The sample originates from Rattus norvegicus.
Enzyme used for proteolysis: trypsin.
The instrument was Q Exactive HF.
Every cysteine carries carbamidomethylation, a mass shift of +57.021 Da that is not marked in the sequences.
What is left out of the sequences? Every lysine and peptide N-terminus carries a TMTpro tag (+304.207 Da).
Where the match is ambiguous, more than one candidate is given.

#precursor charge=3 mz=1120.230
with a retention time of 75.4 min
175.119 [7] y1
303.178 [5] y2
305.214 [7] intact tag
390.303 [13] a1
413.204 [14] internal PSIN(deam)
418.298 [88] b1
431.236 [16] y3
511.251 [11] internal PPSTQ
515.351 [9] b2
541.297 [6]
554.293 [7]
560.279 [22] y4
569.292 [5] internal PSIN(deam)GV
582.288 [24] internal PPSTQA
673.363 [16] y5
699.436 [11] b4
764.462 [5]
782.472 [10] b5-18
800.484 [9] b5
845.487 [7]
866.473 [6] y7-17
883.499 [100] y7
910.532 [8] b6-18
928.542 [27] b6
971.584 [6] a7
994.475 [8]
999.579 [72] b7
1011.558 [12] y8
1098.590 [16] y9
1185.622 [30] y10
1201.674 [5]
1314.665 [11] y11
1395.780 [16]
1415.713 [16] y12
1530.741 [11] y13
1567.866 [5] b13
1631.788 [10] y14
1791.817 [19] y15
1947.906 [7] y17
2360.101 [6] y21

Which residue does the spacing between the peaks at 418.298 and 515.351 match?
Gap 97.053: proline (P), residue mass 97.053.

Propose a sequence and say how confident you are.
1. LPPSTQAPSIN(deam)GVCTDTESSQPLLEQQR (confidence 95%)

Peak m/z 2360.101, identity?
m/z 2360.101 is identified as y21, representing the last 21 residues (PSINGVCTDTESSQPLLEQQR), charge 1+.

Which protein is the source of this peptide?
Spectrin beta chain, non-erythrocytic 2 (Sptbn2, Q9QWN8), residues 2130 to 2157.

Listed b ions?
b1, b2, b4, b5, b6, b7 and b13.

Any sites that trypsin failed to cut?
There are none.